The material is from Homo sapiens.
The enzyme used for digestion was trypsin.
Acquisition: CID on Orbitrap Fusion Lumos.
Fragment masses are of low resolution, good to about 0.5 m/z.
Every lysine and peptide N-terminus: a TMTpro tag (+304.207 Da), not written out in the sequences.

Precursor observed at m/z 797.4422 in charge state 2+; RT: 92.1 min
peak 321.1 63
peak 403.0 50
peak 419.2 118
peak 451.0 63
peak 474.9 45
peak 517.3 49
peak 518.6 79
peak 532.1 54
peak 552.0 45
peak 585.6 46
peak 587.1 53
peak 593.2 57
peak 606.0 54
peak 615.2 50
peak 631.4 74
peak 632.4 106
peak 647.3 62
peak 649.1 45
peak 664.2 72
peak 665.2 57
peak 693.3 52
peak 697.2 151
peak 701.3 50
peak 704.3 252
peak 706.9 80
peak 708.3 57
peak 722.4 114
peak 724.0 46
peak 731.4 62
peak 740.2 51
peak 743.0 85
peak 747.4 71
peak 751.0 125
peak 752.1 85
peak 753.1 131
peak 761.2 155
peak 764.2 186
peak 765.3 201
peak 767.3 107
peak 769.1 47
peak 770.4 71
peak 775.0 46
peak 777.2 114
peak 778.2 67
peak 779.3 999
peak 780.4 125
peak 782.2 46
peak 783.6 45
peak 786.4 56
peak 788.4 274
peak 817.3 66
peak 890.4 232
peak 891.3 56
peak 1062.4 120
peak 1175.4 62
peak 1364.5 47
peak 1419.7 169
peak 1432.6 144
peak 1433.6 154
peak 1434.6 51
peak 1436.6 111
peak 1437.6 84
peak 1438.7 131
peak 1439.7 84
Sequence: NIGDLLSSSIDR, 0.99
Elemental formula: C61[13C]7H117N17[15N]2O24; Monoisotopic mass: 1592.8694 Da; Mass error: +0.3 ppm; Backbone bonds with an ion: 7 of 11; Neutral mass: 1592.870 Da; Order not fixed by the main ion series: G3-D4, I10-D11
Fragment matches: y3 = 403.0, y6 = 664.2, y7 = 777.2, y8 = 890.4, y10 = 1062.4, y11 = 1175.4, b1 = 419.2, b4 = 704.3, b5 = 817.3, b11 = 1419.7, y6-17 = 647.3, precursor-18(2+) = 788.4, y7 isotope = 778.2, y8 isotope = 891.3